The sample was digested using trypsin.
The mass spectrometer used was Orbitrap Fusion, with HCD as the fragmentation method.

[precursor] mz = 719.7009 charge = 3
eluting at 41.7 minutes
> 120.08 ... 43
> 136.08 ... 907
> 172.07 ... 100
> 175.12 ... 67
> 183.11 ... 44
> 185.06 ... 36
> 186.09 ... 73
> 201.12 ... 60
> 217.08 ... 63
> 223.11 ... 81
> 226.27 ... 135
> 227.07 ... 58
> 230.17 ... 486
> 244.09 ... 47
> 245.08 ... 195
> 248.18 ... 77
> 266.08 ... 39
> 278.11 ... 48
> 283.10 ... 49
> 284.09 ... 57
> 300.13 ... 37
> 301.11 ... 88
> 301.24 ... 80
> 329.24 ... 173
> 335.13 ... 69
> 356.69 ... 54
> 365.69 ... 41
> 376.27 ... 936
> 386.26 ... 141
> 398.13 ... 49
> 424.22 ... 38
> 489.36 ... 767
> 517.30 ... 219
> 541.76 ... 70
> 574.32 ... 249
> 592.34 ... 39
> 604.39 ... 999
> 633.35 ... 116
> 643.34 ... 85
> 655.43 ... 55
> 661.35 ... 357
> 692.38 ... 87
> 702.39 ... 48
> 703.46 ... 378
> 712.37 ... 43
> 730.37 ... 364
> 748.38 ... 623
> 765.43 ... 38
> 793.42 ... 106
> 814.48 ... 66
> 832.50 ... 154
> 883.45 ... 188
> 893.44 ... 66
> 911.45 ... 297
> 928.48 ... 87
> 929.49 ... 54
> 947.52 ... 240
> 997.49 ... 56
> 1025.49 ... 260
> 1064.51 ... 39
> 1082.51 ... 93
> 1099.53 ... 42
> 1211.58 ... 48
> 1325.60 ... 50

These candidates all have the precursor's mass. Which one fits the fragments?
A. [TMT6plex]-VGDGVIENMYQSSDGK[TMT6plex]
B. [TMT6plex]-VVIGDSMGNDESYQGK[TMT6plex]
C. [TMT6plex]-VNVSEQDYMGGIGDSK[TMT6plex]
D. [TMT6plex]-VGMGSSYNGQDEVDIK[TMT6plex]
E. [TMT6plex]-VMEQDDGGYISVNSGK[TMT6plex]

[TMT6plex]-VGMGSSYNGQDEVDIK[TMT6plex], option D. Matched b and y fragment ions: 3 for A, 2 for B, 2 for C, 16 for D and 2 for E.

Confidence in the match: 99%
Annotation:
ion	m/z
imm(Y)	136.08
int(NG)	172.07
int(GQ)	186.09
int(DE-CO)	217.08
int(DE-H2O)	227.07
cleaved tag	230.17
int(QD)	244.09
int(DE)	245.08
int(YN)	278.11
int(NGQ)	300.13
int(GQD)	301.11
a1	301.24
b1	329.24
int(YNG)	335.13
y1	376.27
b2	386.26
y2	489.36
b3	517.30
b4	574.32
y3	604.39
a5	633.35
b5-H2O	643.34
b5	661.35
y4	703.46
b6-H2O	730.37
b6	748.38
y5-H2O	814.48
y5	832.50
a7	883.45
b7-H2O	893.44
b7	911.45
y6	947.52
a8	997.49
b8	1025.49
b9-H2O	1064.51
b9	1082.51
b11	1325.60